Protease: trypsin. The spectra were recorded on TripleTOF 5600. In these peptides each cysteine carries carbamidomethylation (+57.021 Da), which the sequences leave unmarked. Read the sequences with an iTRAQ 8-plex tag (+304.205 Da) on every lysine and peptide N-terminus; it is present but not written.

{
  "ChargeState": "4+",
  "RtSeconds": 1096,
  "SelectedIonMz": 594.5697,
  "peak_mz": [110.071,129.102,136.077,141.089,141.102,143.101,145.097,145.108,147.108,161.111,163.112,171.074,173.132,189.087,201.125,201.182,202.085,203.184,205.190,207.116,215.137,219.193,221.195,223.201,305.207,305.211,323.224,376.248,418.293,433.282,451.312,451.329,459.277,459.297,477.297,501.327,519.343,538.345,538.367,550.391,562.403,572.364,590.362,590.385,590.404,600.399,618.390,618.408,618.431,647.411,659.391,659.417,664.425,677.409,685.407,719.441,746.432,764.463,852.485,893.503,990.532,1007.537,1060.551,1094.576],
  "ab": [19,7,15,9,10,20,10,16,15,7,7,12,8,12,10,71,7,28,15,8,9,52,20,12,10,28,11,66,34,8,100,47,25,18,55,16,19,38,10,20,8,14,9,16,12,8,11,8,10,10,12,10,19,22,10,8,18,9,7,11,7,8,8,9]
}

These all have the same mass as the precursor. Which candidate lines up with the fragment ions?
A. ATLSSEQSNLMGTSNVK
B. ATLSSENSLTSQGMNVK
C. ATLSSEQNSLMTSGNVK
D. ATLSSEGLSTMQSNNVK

Candidate B: ATLSSENSLTSQGMNVK.

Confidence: 99%
Peak annotations:
| m/z | ion |
|---|---|
| 451.312 | y1 +K |
| 550.391 | y2 +V |
| 664.425 | y3 +N |
| 852.485 | y5 +GM |
| 376.248 | b1 +A |
| 477.297 | b2 +T |
| 590.385 | b3 +L |
| 677.409 | b4 +S |
| 893.503 | b6 +SE |
| 1007.537 | b7 +N |
| 1094.576 | b8 +S |
| 647.411 | y3-NH3 |
| 572.364 | b3-H2O |
| 659.391 | b4-H2O |
| 746.432 | b5-H2O |
| 305.211 | cleaved tag |